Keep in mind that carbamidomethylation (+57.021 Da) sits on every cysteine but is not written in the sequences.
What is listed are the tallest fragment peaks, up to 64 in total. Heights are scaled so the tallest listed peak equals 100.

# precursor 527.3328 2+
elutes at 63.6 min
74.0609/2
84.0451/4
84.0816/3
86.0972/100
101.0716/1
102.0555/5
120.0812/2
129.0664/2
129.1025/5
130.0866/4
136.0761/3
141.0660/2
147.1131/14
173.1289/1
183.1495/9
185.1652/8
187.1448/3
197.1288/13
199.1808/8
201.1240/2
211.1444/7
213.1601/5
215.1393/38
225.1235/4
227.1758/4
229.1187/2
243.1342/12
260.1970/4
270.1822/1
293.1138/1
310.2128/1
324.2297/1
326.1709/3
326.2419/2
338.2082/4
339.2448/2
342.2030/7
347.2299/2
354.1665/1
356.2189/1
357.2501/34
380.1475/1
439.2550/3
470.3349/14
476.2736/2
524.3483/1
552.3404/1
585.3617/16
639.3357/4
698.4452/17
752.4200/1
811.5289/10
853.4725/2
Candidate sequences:
* ELLLDLPIK	99%
Modifications: none
Elemental formula: C50H88N10O14
Calculated monoisotopic mass: 1052.6481 Da
Error: +2.7 ppm
Intensity explained: 84%
Backbone bonds with an ion: 7 of 8
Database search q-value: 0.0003
Fragment annotation: E-H2O immonium at 84.05, K-NH3 immonium at 84.08, L/I immonium at 86.10, a1 at 102.06, y1-H2O at 129.10, y1-NH3 at 130.09, y1 at 147.11, int. LP-CO at 183.15, int. LL-CO at 199.18, int. LD-CO at 201.12, int. LP at 211.14, a2 at 215.14, b2-H2O at 225.12, int. LL at 227.18, int. LD at 229.12, b2 at 243.13, y2 at 260.20, int. LPI at 324.23, int. DLP at 326.17, b3-H2O at 338.21, int. LLD at 342.20, b3 at 356.22, y3 at 357.25, int. LDLP at 439.26, y4 at 470.33, y5 at 585.36, y6 at 698.45, y7 at 811.53

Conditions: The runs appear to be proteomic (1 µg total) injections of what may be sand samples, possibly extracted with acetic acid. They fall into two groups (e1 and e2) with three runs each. Proteolytic enzyme: trypsin. Acquired with HCD fragmentation.